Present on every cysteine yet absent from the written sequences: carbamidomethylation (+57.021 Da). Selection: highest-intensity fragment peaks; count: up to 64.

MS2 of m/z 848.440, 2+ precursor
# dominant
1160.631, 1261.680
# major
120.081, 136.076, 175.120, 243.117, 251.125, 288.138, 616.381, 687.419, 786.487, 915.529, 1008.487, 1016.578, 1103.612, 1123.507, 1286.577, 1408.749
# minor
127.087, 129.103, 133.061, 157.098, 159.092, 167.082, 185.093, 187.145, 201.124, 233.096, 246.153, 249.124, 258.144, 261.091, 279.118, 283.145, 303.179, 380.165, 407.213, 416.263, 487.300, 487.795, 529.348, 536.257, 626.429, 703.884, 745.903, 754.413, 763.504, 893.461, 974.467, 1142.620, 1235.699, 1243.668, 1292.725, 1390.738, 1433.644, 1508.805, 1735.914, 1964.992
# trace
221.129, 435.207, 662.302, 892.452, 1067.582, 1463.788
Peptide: GVMFTGSTEVASLLQR - 99%
Molecular formula: C73H122N20O24S | Calculated mass: 1694.8662 Da | Bonds covered: 14 of 15 | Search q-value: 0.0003 | Precursor neutral mass: 1694.865 Da | Order not shown by the fragments: G1-V2
Peak identities: y_11 at 1160.63 | y_12 at 1261.68 | y_6 at 687.42 | imm(F) at 120.08 | y_9 at 1016.58 | y_7 at 786.49 | y_13 at 1408.75 | b_3 at 288.14 | y_8 at 915.53 | y_10 at 1103.61 | y_5 at 616.38 | y_1 at 175.12 | a_2 at 129.10 | y_3 at 416.26 | y_12-H2O at 1243.67 | b_2 at 157.10 | y_13-H2O at 1390.74 | y_4 at 529.35 | y_2 at 303.18 | FT internal at 249.12 | MF internal at 279.12 | VAS internal at 258.14 | MFT internal at 380.17 | y_11-H2O at 1142.62 | b_5 at 536.26 | a_4 at 407.21 | SL internal at 201.12 | b_4 at 435.21 | b_7-H2O at 662.30 | FT-CO internal at 221.13

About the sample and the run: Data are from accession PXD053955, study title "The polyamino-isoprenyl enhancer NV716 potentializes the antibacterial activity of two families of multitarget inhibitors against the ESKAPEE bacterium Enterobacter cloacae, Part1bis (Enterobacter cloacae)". The material is from Enterobacter cloacae. The sample: strain: ATCC 23355; material: cell lysate; extract: streptavidin enrichment of click-labelled proteins. enzyme=trypsin. Measured on Q Exactive Plus. Multiply charged fragments may be listed at their singly charged m/z, since the data were charge-deconvoluted.